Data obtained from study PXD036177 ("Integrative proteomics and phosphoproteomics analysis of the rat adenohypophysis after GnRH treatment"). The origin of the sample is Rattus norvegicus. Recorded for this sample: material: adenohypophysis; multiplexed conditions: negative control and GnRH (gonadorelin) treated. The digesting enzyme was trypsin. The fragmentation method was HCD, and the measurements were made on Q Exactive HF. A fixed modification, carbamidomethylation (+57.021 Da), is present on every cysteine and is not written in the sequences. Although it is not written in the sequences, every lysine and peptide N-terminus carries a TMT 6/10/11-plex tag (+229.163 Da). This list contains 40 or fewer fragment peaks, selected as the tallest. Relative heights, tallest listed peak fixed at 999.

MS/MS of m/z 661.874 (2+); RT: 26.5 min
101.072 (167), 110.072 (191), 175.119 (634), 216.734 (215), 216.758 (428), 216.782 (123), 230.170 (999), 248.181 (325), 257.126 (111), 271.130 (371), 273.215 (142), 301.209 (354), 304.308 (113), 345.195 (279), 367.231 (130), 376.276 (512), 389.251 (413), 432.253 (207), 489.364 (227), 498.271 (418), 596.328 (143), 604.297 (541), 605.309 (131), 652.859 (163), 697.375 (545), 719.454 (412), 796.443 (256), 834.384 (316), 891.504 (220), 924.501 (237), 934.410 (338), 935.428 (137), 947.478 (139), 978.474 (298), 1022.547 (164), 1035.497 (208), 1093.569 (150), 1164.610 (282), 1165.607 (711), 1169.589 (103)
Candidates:
1. AMGDTEIK - 0.99
PTMs: only the fixed ones
Elemental formula: C51[13C]8H101N11[15N]2O18S
Calculated mass: 1321.7317 Da
Matched intensity: 36%
Bonds covered: 5 of 7
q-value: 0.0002
Taxon: Rattus norvegicus
Peaks accounted for: intact tag = 230.17 | b4 = 604.30 | y1 = 376.28 | y4 = 719.45 | b1 = 301.21 | b6 = 834.38 | y2 = 489.36 | y6 = 891.50 | b2 = 432.25 | y7 = 1022.55 | a1 = 273.22 | b7 = 947.48